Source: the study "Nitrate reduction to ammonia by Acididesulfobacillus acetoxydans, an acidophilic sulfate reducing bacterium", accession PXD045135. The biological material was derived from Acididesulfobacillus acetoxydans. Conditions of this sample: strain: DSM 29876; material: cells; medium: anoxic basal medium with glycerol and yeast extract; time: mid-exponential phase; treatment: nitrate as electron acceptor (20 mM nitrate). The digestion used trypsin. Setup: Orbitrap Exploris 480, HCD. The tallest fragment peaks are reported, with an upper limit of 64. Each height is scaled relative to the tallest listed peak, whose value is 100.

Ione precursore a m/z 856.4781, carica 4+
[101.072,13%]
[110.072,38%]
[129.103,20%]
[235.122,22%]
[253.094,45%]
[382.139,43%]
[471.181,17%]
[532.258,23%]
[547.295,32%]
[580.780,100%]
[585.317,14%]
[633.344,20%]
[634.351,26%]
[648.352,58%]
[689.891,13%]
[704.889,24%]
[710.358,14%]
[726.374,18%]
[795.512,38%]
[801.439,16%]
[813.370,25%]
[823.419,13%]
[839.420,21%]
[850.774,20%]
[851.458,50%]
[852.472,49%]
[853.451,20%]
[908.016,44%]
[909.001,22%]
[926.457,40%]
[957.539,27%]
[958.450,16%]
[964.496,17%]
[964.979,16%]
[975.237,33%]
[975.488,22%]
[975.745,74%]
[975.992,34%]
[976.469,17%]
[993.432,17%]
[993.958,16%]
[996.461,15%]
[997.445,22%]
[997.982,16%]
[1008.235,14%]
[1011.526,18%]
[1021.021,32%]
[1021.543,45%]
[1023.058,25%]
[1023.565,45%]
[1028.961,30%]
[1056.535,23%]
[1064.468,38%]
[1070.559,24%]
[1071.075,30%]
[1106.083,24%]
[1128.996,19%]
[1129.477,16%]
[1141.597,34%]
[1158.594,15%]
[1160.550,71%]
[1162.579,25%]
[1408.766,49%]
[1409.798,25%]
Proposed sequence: LAGVKVVQPEDELMVITNDGLITRQEVAGISK, possible, 60%
Explained peaks:
  851.46 y16(2+)
  852.47 b16-18(2+)
  1023.57 y19(2+) isotope
  908.02 y17(2+)
  795.51 b8
  1071.08 y20-17(2+)
  957.54 y18(2+)
  1023.06 y19(2+)
  633.34 b12(2+)
  129.10 y1-18
  801.44 y22(3+)
  101.07 immonium Q
  689.89 b13(2+)